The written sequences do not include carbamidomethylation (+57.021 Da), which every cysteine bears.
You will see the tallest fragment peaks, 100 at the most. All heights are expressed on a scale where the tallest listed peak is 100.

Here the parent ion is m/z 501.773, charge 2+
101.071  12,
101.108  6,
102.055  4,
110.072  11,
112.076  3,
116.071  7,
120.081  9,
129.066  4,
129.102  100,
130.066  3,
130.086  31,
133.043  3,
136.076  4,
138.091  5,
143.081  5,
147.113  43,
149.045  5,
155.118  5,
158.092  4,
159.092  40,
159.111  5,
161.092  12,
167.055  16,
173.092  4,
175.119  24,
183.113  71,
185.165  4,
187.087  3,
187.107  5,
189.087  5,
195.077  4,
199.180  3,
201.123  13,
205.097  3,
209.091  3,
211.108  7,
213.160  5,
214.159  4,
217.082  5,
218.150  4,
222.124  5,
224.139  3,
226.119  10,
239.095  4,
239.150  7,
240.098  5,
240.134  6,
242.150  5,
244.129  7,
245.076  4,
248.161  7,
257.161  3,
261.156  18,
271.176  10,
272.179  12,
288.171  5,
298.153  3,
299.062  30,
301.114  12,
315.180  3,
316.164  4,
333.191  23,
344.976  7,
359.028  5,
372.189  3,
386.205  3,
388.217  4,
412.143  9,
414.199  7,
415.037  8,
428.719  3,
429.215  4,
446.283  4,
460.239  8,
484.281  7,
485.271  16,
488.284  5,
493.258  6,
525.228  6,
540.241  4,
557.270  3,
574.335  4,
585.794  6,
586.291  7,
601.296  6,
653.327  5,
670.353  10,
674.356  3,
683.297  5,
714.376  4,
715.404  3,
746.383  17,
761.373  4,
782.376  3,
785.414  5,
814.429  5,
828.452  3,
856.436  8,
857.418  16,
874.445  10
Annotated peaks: y1 147.113, y2 333.191, y3 446.283, y4 574.335, y6 746.383, y7 874.445, b2 257.161, b4 429.215, b5 557.270, b6 670.353, b7 856.436, b7++ 428.719, y1-H2O 129.102, y1-NH3 130.086, y2-H2O 315.180, y2-NH3 316.164, y7-NH3 857.418, b2-H2O 239.150, b2-NH3 240.134, b5-NH3 540.241, b6-NH3 653.327, a1 101.108, prec-NH3++ 493.258, int(QGD) 301.114, int(GDQL) 414.199, imm. Q 101.071, imm. W 159.092
Peptide matches:
  KQGDQLWK: 99%
Backbone bonds with an ion: 6 of 7; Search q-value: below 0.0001; From protein: MORN repeat-containing protein 3 (CHLRE_07g328350v5, A0A2K3DJP7); Protein's organism: Chlamydomonas reinhardtii; Precursor neutral mass: 1001.531 Da

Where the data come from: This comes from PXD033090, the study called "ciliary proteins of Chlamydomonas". Sample source (organism): Chlamydomonas reinhardtii. Sample conditions: strain: 21gr (CC-1690, mt+); genotype: wild type; material: cilia. The proteins had been digested by trypsin. Acquisition details: instrument Q Exactive HF, fragmentation HCD.